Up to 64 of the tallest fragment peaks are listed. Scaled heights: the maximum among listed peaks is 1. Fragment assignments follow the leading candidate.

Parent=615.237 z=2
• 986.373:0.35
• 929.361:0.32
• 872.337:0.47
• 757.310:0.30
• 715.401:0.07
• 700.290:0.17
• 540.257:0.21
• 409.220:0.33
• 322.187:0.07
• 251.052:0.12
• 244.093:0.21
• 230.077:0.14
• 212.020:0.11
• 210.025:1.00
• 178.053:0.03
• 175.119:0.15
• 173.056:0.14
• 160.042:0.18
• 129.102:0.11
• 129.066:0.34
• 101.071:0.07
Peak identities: 101.07 -> a2; 129.07 -> b2; 173.06 -> int GD; 175.12 -> y1; 230.08 -> int GDG; 244.09 -> b3; 322.19 -> y2; 409.22 -> y3; 540.26 -> y4; 700.29 -> y5; 757.31 -> y6; 872.34 -> y7; 929.36 -> y8; 986.37 -> y9
Call: AGDGGN(deam)GC(cam)MSFR
Reliability: 98%
Mods: deamidation on N6 and carbamidomethylation on C8; Formula: C47H72N16O19S2; Calculated monoisotopic mass: 1228.4601 Da; Explained intensity: 67%; Cleavages seen: 10 of 11; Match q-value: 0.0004; Organism: Pseudomonas putida

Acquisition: Origin (species): Pseudomonas putida KT2440. Sample details: strain: PaW85 (KT2440 isogenic); material: whole cells; genotype: wild type; medium: M9 glucose + casamino acids; time: mid-log phase. Proteolytic enzyme: trypsin. The instrument used was LTQ Orbitrap XL.